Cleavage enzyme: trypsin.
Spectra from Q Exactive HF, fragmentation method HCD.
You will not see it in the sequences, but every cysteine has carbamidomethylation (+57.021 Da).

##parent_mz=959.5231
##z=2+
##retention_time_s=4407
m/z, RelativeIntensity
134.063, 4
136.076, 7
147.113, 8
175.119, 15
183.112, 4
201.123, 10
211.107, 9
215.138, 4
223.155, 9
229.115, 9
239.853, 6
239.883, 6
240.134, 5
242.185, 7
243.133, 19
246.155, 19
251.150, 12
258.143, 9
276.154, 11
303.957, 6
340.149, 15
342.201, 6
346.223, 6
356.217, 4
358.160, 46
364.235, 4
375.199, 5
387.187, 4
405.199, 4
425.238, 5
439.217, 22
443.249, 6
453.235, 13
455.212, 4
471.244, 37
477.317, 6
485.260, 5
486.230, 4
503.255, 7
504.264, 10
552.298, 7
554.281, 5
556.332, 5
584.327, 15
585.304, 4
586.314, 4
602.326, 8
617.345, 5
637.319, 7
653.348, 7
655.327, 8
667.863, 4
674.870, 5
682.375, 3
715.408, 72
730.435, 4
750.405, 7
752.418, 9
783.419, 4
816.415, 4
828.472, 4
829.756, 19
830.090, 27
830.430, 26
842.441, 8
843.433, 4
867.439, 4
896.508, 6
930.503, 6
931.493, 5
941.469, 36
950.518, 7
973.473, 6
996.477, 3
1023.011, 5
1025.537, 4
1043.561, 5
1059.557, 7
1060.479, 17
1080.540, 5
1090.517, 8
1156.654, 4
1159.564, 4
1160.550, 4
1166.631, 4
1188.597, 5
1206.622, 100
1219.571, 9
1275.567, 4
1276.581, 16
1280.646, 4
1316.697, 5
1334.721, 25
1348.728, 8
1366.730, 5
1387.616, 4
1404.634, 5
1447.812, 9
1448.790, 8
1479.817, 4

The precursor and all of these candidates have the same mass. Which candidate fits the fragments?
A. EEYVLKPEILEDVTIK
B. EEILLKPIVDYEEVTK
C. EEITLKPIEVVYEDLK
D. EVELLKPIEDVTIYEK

Option D.

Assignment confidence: 99%
Fragment annotation:
- 1206.622: y10
- 715.408: y12-H2O++
- 358.160: b3
- 471.244: b4
- 1334.721: y11
- 439.217: y3
- 243.133: internal EL
- 340.149: b3-H2O
- 584.327: b5
- 453.235: b4-H2O
- 276.154: y2
- 201.123: a2
- 229.115: b2
- 752.418: y6
- 211.107: b2-H2O
- 1447.812: y12
- 258.143: y2-H2O
- 147.113: y1
- 655.327: internal PIEDVT
- 1348.728: b12-H2O
- 950.518: p-H2O++
- 136.076: Y immonium
- 653.348: y5
- 242.185: internal LK
- 552.298: y4
- 342.201: internal VEL
- 443.249: a4
- 1188.597: y10-H2O
- 674.870: b12-H2O++
- 556.332: a5
- 554.281: internal PIEDV
- 1366.730: b12
- 1316.697: y11-H2O
- 455.212: internal PIED
- 667.863: y11++
- 867.439: y7
- 1166.631: b10
- 215.138: internal TI
- 356.217: internal ELL
- 1479.817: b13
- 996.477: y8